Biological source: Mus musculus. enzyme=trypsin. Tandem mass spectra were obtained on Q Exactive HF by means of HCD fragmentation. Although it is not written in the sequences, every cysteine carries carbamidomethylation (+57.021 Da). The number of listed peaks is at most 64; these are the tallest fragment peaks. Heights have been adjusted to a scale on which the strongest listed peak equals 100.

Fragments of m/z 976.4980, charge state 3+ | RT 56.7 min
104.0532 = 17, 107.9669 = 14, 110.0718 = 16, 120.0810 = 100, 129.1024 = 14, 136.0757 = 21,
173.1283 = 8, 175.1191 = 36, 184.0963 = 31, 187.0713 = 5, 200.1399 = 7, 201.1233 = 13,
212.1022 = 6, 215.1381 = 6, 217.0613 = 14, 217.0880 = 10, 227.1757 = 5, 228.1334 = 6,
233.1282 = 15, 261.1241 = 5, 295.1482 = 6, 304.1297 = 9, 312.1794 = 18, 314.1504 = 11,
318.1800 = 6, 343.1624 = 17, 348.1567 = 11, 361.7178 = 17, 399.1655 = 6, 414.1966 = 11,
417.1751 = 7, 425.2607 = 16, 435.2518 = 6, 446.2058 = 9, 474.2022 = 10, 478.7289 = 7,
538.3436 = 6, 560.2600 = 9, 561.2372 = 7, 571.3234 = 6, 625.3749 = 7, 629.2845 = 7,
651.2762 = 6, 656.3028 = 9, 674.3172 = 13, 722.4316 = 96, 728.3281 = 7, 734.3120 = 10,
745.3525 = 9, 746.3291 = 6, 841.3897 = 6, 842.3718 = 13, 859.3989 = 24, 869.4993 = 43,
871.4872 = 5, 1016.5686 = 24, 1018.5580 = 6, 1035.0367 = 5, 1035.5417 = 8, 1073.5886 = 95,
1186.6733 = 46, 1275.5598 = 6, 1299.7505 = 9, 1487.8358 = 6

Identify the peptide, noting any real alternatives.
LSMNK[+100.0160]ANPYSSFSTLLGFFPSIIHR
Match confidence: near certain, 99%

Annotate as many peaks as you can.
M immonium at 104.0532 | H immonium at 110.0718 | F immonium at 120.0810 | Y immonium at 136.0757 | a2 at 173.1283 | y1 at 175.1191 | b2 at 201.1233 | int(NP) at 212.1022 | int(TL) at 215.1381 | int(LL) at 227.1757 | int(PY-CO) at 233.1282 | int(PY) at 261.1241 | y2-NH3 at 295.1482 | y2 at 312.1794 | b3-H2O at 314.1504 | int(LGF) at 318.1800 | int(NK[+100.0160]) at 343.1624 | int(PYS) at 348.1567 | y6(2+) at 361.7178 | int(NK[+100.0160]A) at 414.1966 | y3 at 425.2607 | y7(2+) at 435.2518 | b4 at 446.2058 | int(MNK[+100.0160]) at 474.2022 | b8(2+) at 478.7289 | y4 at 538.3436 | b9(2+) at 560.2600 | int(SMNK[+100.0160]) at 561.2372 | y5 at 625.3749 | b5-H2O at 656.3028 | b5 at 674.3172 | y6 at 722.4316 | b6-NH3 at 728.3281 | b6 at 745.3525 | b7-H2O at 841.3897 | b7-NH3 at 842.3718 | b7 at 859.3989 | y7 at 869.4993 | y8 at 1016.5686 | y18(2+) at 1035.0367 | y18(2+) isotope at 1035.5417 | y9 at 1073.5886 | y10 at 1186.6733 | b11-H2O at 1275.5598 | y11 at 1299.7505 | y13 at 1487.8358

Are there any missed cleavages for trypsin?
No missed cleavages.

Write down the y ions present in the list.
y1, y2, y3, y4, y5, y6, y7, y8, y9, y10, y11, y13 and y18.